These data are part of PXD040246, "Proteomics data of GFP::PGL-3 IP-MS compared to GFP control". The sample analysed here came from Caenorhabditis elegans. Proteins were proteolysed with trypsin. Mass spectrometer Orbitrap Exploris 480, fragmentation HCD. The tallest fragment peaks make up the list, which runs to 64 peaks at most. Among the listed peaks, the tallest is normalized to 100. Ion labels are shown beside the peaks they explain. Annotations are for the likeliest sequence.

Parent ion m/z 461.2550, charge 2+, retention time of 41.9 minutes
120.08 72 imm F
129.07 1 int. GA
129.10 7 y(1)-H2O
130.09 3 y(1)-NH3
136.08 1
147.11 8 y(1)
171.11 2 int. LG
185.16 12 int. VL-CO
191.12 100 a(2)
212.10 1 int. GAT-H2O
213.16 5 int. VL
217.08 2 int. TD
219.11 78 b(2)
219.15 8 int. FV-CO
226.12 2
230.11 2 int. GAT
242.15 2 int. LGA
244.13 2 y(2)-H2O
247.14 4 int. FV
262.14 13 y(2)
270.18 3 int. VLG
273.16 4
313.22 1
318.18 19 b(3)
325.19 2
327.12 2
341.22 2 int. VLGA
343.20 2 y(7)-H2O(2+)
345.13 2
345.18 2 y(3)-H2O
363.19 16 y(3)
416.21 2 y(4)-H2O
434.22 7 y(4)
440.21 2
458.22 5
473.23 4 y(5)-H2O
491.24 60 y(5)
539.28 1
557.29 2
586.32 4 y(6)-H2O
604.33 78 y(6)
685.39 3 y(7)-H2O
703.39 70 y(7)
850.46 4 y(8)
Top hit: AFVLGATDK, 0.99
Mods: none; Molecular formula: C42H68N10O13; Error: -1.4 ppm; Bond coverage: 8 of 8; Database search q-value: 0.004; Protein: Guanyl-specific ribonuclease pgl-3 (pgl-3, G5EBV6); Peptide ends: one end was not made by the enzyme; Order not shown by the fragments: none